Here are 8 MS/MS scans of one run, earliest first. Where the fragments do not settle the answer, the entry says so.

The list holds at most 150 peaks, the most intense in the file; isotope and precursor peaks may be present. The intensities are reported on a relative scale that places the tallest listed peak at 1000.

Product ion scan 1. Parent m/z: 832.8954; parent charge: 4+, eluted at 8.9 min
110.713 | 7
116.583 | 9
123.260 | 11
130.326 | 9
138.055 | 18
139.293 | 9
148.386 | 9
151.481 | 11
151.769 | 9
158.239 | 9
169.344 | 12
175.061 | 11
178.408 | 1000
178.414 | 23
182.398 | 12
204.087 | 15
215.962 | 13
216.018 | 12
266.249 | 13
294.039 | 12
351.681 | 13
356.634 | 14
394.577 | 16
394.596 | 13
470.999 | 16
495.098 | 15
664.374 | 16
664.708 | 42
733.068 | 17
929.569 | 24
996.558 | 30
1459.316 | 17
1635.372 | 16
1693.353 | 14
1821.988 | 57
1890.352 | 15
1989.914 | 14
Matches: no confident match

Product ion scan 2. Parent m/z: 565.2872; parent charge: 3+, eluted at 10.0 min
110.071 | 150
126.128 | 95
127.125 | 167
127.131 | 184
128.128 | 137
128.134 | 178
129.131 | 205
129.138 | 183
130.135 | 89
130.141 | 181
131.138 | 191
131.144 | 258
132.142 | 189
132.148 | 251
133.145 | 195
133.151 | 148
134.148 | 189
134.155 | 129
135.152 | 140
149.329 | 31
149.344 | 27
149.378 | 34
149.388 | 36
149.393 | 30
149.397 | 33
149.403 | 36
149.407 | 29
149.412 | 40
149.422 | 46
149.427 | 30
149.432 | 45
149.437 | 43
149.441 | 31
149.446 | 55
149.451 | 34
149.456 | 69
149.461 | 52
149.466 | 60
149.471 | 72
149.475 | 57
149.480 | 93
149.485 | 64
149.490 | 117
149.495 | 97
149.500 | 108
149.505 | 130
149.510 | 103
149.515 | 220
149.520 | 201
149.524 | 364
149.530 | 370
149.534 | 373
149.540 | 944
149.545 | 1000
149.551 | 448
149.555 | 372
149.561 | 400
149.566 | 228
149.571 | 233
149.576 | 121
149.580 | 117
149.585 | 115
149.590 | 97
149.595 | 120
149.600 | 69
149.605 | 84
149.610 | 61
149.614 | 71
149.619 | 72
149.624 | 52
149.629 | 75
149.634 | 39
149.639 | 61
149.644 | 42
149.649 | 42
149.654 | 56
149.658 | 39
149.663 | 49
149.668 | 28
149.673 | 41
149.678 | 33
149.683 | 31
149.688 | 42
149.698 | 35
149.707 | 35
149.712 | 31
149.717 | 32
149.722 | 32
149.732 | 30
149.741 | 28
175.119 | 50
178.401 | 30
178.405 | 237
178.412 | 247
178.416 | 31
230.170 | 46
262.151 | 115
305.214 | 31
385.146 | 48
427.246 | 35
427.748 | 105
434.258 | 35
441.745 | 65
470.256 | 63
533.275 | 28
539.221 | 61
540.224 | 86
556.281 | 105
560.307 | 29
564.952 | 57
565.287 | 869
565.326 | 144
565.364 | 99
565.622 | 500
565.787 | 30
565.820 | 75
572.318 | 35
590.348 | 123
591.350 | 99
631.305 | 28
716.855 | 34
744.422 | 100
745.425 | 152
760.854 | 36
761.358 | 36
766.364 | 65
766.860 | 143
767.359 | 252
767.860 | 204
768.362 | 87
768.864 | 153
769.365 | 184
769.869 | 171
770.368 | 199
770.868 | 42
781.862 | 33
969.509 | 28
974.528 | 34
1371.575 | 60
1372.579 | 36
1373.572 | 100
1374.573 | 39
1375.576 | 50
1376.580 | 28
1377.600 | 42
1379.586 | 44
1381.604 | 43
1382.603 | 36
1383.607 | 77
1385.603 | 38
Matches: unassigned

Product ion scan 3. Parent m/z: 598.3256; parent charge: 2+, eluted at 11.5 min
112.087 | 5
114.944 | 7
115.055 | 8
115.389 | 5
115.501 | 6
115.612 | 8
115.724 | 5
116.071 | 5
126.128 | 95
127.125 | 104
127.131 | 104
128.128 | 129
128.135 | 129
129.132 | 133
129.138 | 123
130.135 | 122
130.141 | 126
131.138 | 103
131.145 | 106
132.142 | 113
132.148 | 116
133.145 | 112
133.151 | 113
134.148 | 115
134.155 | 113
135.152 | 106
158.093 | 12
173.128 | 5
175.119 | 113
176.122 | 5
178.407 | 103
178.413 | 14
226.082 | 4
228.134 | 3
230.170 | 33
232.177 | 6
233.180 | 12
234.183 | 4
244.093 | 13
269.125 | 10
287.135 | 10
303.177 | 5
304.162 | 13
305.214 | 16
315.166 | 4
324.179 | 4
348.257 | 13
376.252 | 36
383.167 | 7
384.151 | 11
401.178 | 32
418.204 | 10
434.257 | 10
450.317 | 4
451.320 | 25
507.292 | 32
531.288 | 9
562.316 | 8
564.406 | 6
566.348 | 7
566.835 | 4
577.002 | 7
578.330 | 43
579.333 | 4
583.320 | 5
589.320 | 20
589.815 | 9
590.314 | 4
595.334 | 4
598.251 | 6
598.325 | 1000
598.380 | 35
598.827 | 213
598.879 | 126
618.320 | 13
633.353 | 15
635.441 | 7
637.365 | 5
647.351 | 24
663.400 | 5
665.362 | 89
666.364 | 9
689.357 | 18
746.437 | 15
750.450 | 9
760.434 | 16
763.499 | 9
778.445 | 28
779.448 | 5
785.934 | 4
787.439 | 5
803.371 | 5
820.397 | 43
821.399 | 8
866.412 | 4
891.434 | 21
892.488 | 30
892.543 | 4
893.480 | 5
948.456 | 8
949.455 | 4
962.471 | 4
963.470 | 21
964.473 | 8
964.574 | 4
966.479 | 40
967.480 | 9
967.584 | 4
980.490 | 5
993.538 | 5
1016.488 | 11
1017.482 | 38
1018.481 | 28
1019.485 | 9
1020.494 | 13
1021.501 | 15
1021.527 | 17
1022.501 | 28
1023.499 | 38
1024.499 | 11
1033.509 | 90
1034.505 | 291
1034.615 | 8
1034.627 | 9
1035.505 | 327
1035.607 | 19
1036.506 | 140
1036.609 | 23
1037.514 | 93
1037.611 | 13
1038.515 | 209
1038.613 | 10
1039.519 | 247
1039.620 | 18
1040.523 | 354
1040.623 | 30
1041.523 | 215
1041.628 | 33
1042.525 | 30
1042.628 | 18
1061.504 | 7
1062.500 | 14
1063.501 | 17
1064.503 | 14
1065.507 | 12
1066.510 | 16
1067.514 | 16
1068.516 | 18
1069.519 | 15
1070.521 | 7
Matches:
1. [TMTpro]-AMASINER	90%
Calculated mass: 1194.6351 Da | Precursor mass error: +1.3 ppm | Explained intensity: 55% | Residues whose order the peaks leave open: none
What each peak is:
imm(R-NH3) 112.087
tag reporter 126.128
tag reporter 127.125
tag reporter 127.131
tag reporter 128.128
tag reporter 128.135
tag reporter 129.132
tag reporter 129.138
tag reporter 130.135
tag reporter 130.141
tag reporter 131.138
tag reporter 131.145
tag reporter 132.142
tag reporter 132.148
tag reporter 133.145
tag reporter 133.151
tag reporter 134.148
tag reporter 134.155
tag reporter 135.152
y1-NH3 158.093
y1 175.119
y1 iso1 176.122
y2-NH3 287.135
y2 304.162
cleaved tag 305.214
SIN internal 315.166
a1 348.257
b1 376.252
y3-NH3 401.178
y3 418.204
b2 507.292
y4 531.288
b3 578.330
b3 iso1 579.333
parent-H2O^2 589.320
parent^2 598.325
parent^2 iso1 598.827
y5 618.320
a4 637.365
b4-H2O 647.351
b4 665.362
b4 iso1 666.364
y6 689.357
a5 750.450
b5-H2O 760.434
b5 778.445
b5 iso1 779.448
y7-NH3 803.371
y7 820.397
y7 iso1 821.399
b6 892.488
a7 993.538
b7 1021.527

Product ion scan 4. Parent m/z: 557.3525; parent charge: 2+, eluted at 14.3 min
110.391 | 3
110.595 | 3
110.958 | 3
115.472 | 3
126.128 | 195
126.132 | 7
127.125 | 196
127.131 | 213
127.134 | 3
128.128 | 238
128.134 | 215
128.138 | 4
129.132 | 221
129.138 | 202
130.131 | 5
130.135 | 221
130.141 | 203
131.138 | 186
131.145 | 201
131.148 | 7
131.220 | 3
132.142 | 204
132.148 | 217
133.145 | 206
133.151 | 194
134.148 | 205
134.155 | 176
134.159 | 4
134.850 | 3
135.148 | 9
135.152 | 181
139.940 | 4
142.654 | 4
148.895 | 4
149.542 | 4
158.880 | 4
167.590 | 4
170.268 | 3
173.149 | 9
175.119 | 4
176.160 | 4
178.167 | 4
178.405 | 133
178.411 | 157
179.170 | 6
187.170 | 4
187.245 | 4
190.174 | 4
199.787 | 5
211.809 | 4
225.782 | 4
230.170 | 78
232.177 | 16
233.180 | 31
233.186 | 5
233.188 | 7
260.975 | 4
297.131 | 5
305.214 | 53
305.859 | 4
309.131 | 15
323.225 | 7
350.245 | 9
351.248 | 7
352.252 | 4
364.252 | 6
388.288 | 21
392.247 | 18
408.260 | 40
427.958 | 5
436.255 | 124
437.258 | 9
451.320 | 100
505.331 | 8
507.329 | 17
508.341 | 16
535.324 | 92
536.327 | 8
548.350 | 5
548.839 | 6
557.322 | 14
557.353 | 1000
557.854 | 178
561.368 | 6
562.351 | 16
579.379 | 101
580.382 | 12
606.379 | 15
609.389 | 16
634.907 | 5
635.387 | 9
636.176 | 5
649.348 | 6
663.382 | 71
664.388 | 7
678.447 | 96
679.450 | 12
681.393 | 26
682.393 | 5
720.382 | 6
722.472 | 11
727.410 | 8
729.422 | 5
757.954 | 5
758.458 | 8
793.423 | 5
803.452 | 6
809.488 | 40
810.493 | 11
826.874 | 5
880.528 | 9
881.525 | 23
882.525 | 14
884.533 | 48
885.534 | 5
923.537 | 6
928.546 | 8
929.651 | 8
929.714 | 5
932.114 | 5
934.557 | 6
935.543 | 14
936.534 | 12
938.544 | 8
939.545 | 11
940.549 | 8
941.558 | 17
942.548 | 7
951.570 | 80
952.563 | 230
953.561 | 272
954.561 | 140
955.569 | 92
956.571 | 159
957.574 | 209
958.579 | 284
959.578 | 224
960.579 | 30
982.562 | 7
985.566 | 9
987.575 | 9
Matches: none found

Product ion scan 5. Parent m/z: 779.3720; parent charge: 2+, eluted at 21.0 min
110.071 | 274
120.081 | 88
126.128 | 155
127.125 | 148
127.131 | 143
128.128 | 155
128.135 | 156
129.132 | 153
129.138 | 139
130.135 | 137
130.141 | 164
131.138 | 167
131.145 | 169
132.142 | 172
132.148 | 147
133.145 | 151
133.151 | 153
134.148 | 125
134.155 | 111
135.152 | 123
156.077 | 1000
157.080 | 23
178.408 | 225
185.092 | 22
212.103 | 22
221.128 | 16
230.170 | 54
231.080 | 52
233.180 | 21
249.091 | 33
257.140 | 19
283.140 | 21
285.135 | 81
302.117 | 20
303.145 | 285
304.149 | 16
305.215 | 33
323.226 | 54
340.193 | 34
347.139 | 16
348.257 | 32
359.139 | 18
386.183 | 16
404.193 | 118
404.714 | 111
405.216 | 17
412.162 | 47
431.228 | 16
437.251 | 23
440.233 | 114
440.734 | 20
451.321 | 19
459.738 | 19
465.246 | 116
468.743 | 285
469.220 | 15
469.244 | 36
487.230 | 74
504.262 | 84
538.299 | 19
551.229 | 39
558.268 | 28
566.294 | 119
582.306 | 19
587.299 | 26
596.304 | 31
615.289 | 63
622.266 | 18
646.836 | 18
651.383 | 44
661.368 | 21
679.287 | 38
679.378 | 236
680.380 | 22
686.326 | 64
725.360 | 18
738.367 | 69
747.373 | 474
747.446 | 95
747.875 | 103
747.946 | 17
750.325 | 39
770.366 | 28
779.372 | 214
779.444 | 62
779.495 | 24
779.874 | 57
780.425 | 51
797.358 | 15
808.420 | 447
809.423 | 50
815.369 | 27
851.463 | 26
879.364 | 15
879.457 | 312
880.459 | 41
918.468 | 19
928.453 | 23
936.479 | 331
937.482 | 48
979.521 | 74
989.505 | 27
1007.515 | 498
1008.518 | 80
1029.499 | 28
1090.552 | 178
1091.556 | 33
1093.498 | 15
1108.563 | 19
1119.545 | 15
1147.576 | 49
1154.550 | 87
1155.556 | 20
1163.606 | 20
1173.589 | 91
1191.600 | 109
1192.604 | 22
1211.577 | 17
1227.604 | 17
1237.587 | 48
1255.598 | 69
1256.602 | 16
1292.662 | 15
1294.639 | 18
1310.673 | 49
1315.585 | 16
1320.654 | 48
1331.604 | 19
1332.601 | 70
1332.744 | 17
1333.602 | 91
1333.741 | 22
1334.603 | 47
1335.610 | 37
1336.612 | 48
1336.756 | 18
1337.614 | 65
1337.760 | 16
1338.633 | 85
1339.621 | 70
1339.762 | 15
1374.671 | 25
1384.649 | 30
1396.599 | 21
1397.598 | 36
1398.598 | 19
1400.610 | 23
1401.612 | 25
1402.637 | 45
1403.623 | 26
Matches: unknown

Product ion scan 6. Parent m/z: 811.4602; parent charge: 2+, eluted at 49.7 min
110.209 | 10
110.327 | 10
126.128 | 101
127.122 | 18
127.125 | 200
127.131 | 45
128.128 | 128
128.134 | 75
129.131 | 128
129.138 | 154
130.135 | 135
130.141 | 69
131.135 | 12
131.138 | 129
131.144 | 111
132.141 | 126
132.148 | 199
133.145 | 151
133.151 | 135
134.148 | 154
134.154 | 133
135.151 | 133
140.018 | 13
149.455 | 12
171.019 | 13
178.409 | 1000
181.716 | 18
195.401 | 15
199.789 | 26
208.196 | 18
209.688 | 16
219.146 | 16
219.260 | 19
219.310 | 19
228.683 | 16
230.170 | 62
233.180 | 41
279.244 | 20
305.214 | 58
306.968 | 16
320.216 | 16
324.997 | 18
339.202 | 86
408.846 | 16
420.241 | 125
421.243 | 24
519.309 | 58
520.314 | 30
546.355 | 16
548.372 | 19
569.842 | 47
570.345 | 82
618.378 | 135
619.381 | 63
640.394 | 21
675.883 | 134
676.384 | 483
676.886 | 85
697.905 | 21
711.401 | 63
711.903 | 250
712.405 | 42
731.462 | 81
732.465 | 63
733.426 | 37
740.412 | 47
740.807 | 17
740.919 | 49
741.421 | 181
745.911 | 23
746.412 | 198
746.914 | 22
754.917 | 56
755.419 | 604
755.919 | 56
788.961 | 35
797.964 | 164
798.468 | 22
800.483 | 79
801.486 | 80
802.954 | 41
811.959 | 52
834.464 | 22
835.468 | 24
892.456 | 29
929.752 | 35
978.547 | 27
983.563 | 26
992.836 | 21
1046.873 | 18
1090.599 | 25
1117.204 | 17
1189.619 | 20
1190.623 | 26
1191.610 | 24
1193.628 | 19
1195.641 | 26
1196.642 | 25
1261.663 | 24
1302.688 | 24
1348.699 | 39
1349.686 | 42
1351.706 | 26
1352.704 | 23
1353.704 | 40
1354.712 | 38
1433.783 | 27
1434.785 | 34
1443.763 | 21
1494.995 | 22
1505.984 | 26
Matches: no peptide assigned

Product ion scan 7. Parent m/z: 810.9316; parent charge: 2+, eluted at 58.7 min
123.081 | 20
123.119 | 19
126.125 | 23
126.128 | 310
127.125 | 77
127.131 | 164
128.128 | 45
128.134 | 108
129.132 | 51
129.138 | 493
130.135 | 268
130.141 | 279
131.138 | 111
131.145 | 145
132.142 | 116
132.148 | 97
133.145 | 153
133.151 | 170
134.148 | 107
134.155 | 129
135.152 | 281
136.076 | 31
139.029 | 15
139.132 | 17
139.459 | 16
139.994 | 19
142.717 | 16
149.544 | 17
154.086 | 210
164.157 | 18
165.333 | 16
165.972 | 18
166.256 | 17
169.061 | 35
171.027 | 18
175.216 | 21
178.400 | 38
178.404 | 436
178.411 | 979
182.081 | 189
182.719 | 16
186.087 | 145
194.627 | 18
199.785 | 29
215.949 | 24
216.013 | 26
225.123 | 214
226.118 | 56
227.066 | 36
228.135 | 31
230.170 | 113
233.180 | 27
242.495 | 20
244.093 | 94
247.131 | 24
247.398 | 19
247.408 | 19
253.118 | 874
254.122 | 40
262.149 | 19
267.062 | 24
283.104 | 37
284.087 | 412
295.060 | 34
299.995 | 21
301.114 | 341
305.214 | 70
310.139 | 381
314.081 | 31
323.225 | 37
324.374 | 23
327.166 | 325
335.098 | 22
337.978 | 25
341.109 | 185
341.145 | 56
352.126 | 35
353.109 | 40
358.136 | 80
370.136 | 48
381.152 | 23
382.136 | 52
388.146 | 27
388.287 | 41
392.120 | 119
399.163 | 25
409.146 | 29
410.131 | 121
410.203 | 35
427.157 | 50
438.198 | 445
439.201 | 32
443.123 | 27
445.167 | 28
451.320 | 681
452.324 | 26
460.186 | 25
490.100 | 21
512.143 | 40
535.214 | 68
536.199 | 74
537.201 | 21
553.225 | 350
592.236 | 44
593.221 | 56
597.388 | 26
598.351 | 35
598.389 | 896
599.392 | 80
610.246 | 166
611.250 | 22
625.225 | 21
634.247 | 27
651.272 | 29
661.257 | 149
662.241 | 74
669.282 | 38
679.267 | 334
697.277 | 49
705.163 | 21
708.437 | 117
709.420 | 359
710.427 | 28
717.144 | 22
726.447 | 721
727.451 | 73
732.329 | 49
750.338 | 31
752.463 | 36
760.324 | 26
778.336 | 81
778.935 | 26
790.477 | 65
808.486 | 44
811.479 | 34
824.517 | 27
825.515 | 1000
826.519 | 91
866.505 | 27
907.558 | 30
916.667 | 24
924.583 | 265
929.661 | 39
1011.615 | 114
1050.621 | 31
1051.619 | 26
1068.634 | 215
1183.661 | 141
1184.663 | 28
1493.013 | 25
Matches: unassigned

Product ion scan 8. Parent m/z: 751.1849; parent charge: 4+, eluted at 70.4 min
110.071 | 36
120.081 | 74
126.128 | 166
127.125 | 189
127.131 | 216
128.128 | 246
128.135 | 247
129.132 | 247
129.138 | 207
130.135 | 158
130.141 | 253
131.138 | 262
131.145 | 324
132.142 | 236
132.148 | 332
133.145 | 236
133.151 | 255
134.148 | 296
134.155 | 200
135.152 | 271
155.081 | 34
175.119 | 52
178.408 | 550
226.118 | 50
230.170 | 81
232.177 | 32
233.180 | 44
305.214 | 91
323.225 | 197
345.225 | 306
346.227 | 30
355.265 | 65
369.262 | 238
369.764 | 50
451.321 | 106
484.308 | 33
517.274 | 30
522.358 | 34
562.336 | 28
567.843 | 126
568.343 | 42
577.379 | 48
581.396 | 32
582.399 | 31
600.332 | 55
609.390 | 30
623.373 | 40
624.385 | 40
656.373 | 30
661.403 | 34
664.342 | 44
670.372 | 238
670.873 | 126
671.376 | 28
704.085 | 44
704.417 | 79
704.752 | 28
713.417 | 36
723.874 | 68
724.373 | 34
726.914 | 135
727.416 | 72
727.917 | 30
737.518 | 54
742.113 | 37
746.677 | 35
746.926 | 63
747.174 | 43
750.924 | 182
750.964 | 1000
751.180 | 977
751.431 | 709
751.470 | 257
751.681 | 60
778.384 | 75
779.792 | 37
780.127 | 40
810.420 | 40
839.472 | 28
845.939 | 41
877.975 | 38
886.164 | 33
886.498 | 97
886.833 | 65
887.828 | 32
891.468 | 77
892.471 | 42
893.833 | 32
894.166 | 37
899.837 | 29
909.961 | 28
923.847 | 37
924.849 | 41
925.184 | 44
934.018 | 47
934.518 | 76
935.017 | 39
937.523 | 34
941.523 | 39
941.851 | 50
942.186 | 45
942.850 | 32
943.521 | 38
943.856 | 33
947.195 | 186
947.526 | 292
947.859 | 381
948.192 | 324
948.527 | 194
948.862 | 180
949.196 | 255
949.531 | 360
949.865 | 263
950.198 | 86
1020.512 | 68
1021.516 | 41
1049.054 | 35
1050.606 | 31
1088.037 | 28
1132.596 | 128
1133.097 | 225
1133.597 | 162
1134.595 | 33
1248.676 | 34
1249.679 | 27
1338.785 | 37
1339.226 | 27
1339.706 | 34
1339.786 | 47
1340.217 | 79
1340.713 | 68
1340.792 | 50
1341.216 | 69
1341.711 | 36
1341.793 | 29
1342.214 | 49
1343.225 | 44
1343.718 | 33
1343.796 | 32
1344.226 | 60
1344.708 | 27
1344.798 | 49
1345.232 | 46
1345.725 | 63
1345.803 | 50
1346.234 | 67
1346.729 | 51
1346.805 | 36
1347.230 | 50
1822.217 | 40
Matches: no peptide assigned

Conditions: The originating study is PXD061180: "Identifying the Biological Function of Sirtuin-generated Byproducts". The sample under study is from Homo sapiens. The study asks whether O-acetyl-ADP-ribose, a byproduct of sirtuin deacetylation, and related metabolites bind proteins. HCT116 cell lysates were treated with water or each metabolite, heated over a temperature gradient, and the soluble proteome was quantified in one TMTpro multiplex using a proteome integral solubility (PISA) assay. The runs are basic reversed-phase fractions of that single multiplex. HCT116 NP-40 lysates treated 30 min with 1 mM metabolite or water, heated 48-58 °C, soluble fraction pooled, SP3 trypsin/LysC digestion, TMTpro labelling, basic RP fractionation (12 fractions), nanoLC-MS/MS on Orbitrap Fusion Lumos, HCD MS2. Peptides were generated by digestion with trypsin. Note that the data were acquired on Orbitrap Fusion Lumos with HCD fragmentation.